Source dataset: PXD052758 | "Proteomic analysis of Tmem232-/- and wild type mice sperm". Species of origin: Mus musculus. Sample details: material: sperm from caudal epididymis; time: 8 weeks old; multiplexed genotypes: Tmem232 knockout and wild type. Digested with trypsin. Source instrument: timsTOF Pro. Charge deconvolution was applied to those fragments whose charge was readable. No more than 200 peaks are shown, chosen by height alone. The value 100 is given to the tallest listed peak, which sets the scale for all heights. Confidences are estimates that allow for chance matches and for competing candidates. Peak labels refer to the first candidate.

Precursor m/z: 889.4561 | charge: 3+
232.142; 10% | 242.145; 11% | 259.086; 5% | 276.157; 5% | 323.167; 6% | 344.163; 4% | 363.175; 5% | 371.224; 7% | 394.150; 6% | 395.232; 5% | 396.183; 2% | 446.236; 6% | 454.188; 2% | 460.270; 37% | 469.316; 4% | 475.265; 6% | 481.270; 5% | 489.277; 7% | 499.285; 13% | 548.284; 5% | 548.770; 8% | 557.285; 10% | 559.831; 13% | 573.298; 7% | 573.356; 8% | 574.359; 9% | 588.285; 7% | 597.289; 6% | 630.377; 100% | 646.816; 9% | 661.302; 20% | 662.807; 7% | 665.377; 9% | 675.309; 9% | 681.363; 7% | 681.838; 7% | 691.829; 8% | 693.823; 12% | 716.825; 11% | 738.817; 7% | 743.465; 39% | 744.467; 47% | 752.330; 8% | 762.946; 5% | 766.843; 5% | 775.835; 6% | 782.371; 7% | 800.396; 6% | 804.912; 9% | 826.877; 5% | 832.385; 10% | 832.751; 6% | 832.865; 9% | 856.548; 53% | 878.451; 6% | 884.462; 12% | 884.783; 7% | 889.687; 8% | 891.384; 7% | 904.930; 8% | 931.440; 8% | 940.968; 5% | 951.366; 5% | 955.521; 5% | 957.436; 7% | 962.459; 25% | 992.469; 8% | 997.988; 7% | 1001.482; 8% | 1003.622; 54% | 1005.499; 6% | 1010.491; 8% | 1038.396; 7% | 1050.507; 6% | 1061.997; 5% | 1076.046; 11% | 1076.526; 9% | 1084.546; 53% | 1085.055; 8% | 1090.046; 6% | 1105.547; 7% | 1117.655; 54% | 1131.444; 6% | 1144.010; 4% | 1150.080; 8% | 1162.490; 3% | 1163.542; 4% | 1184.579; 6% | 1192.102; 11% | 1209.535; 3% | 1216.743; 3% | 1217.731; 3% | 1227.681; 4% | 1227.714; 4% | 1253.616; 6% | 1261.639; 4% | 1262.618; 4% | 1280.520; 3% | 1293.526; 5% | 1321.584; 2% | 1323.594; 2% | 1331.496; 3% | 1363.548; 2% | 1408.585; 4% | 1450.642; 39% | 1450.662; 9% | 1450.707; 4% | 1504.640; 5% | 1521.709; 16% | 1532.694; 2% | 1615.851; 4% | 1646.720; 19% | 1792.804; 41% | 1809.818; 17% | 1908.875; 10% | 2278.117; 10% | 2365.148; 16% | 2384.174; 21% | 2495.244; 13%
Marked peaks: 276.157 -> y2+ +EK, 460.270 -> y4+ +AL, 573.356 -> y5+ +I, 630.377 -> y6+ +G, 743.465 -> y7+ +L, 856.548 -> y8+ +L, 1003.622 -> y9+ +F, 1117.655 -> y10+ +N, 1216.743 -> y11+ +V, 1084.546 -> y19++, 1192.102 -> y21++ +SQ, 832.751 -> y22+++ +L, 371.224 -> b4+, 499.285 -> b5+ +Q, 1321.584 -> b12+, 661.302 -> b12++, 1450.642 -> b13+ +E, 832.385 -> b15++ +VN, 962.459 -> b17++ +FL, 2278.117 -> b21+, 1076.046 -> y19-NH3++, 2365.148 -> y21-H2O+, 481.270 -> b5-H2O+, 716.825 -> b13-H2O++, 1532.694 -> b14-NH3+, 766.843 -> b14-NH3++, 1646.720 -> b15-NH3+, 1792.804 -> b16-H2O+, 1010.491 -> b18-NH3++, 363.175 -> QPH internal, 1085.055 -> y19++ 13C
Suggested sequence: GLLSQPHQDSEEEVNFLLGIALEK (confidence 99%)
Molecular formula: C118H188N30O40 | Calculated monoisotopic mass: 2665.3599 Da | Backbone bonds with an ion: 15 of 23 | From protein: Angiotensin-converting enzyme-like protein Ace3 (Ace3, D0G895) | Residues: 425-448 | Organism: Mus musculus | Observed mass: 2665.346 Da | Stretches of unproven order: G1-L2, P6-E12, E23-K24